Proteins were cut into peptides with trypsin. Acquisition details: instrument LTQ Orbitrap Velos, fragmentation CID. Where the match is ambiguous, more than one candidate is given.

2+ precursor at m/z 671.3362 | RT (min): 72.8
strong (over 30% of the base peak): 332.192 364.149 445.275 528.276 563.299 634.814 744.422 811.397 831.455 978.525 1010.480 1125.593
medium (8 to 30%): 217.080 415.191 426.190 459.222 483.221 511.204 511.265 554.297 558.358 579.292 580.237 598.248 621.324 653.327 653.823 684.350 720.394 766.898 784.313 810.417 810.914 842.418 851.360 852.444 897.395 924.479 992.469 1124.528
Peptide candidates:
#1 SEFFSGELLNAK | 99%
PTMs: none
Calculated mass: 1340.6612 Da
Error: -2.5 ppm
Matched intensity: 57%
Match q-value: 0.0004
Observed mass: 1340.658 Da
Ions assigned: [(217.080, "b2"), (332.192, "y3"), (364.149, "b3"), (445.275, "y4"), (554.297, "y10-H2O++"), (558.358, "y5"), (563.299, "y10++"), (580.237, "b5-H2O"), (598.248, "b5"), (744.422, "y7"), (784.313, "b7"), (831.455, "y8"), (897.395, "b8"), (978.525, "y9"), (992.469, "b9-H2O"), (1010.480, "b9"), (1124.528, "b10"), (1125.593, "y10")]